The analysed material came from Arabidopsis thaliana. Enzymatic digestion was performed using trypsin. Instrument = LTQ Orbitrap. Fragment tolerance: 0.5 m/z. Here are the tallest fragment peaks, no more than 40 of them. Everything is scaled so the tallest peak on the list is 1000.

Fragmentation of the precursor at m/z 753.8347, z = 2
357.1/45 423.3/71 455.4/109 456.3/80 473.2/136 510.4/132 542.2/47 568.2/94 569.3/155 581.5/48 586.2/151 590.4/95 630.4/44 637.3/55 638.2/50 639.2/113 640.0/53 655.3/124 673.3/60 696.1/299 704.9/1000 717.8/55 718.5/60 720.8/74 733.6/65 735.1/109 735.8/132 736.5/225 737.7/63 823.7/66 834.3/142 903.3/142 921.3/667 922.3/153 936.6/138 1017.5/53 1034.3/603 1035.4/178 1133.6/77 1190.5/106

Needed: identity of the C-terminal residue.
Arginine, R.

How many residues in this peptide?
It contains 13 residues.

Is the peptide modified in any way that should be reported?
Yes. To be listed: phosphorylation on S10.

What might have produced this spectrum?
DNSGVLSPFS[Phospho]FTR [probable, 85%]; or DNSGVLS[Phospho]PFSFTR [outside chance, 10%]; or DNSGVLSPFSFT[Phospho]R [outside chance, 5%]

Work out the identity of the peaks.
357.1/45[b4-NH3] 423.3/71[y3] 455.4/109[unknown] 456.3/80[unknown] 473.2/136[b5] 510.4/132[unknown] 542.2/47[unknown] 568.2/94[b6-H2O] 569.3/155[b6-NH3] 581.5/48[unknown] 586.2/151[b6] 590.4/95[y4 or y11-H3PO4(2+)] 630.4/44[y11-H2O(2+)] 637.3/55[unknown] 638.2/50[unknown] 639.2/113[y5-H3PO4 or y11(2+)] 640.0/53[unknown] 655.3/124[b7-H2O] 673.3/60[b7] 696.1/299[unknown] 704.9/1000[precursor-H3PO4(2+)] 717.8/55[unknown] 718.5/60[unknown] 720.8/74[unknown] 733.6/65[unknown] 735.1/109[unknown] 735.8/132[unknown] 736.5/225[y6-H3PO4] 737.7/63[y6-H3PO4 iso1] 823.7/66[unknown] 834.3/142[y6] 903.3/142[y7-H2O] 921.3/667[y7] 922.3/153[y7 iso1] 936.6/138[y8-H3PO4] 1017.5/53[y8-NH3] 1034.3/603[y8] 1035.4/178[unknown] 1133.6/77[unknown] 1190.5/106[y10]

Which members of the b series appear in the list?
b5, b6 and b7.

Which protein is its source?
Cinnamyl alcohol dehydrogenase 8 (CAD8, Q02972), residues 16 to 28.

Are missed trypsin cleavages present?
None present.